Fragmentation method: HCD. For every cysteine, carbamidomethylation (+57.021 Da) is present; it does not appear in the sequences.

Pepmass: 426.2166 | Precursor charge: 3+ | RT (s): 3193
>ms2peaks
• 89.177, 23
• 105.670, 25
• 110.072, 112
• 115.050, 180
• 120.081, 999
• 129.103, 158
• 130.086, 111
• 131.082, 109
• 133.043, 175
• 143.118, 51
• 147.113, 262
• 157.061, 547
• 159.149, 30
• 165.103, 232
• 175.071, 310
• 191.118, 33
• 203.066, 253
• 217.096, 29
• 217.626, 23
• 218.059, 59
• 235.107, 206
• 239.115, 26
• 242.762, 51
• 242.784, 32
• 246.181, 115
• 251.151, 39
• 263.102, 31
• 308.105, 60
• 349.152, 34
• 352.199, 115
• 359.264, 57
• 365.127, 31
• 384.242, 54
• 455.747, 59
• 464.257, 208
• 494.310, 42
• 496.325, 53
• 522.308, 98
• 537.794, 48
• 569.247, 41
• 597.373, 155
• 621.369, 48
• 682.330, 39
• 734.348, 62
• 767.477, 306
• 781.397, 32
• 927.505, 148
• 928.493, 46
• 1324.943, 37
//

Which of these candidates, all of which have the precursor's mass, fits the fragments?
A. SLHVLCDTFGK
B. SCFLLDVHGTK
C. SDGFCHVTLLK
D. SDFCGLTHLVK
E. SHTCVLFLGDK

Option D: SDFCGLTHLVK. Match counts for b and y ions: 1 for A, 1 for B, 3 for C, 11 for D and 1 for E.

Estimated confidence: near certain, 99%
Labelled peaks:
110.072  immonium H
120.081  immonium F
129.103  y1-H2O
130.086  y1-NH3
133.043  immonium C(cam)
147.113  y1
175.071  a2
203.066  b2
218.059  int. CG
235.107  int. DF-CO
239.115  int. TH
246.181  y2
251.151  int. HL
263.102  int. DF
308.105  int. FC
352.199  int. LTH
359.264  y3
365.127  int. FCG
384.242  y7++
455.747  y8-NH3++
464.257  y8++
496.325  y4
537.794  y9++
597.373  y5
767.477  y7
927.505  y8